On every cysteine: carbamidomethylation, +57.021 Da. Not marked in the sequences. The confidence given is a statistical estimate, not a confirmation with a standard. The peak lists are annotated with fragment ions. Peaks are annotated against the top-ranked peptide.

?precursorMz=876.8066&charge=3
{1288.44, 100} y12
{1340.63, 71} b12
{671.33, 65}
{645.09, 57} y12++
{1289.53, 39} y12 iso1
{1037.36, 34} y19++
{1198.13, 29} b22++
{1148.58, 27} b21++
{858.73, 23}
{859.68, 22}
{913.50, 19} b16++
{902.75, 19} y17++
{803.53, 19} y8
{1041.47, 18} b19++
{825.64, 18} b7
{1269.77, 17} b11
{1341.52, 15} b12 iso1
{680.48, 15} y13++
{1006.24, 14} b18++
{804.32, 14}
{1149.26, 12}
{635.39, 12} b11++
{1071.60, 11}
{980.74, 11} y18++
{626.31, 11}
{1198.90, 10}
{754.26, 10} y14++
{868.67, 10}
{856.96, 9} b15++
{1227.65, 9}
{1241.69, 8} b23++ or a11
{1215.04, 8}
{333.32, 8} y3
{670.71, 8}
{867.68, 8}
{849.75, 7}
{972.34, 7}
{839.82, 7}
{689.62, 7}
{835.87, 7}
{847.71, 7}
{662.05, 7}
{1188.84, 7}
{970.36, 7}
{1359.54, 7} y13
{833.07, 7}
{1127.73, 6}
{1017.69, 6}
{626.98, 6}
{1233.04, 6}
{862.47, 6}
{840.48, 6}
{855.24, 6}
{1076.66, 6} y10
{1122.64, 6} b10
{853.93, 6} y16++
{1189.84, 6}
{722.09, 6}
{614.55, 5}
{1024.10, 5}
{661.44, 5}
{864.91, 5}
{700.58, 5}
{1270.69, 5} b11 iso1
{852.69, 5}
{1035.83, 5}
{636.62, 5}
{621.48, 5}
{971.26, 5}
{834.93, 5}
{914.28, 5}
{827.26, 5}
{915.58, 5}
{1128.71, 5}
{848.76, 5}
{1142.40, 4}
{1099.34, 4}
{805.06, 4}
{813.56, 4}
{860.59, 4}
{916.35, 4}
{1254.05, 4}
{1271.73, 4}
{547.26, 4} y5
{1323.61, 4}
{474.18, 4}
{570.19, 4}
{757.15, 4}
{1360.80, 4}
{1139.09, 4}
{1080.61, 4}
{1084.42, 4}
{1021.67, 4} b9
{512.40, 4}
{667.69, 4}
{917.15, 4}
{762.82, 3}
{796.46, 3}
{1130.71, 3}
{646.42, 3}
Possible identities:
* LSELLLRPVTFAPDCLNAADVVSK, confident
Modifications: only the fixed ones
Chemical formula: C117H194N30O36S
Precursor error: -0.5 ppm
Intensity explained: 55%
Backbone bonds with an ion: 15 of 23
From protein: Phosphoglycerate kinase, glycosomal (P07378)
Location: 99-122
Taxon: Trypanosoma brucei

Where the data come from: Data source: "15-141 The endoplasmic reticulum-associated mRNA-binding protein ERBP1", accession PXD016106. Source organism: Trypanosoma brucei. The study characterises the Trypanosoma brucei ER-associated mRNA-binding protein ERBP1. Proteins co-purifying with TAP-tagged ERBP1 from bloodstream-form cells were identified by LC-MS in three independent experiments, with TAP-GFP cell lines as control. Tandem affinity purification of TAP-ERBP1 (IgG sepharose, TEV cleavage, calmodulin column, EGTA elution) from bloodstream-form T. brucei; co-purifying proteins analysed by LC-MS on an LTQ Orbitrap; label-free quantification. Sample conditions: material: bloodstream-form cells, affinity-purified protein complexes; extract: tandem affinity purification eluate. The proteins were cleaved with trypsin. Spectra from LTQ Orbitrap, fragmentation method CID. The fragment scans are low resolution (about ±0.5 m/z).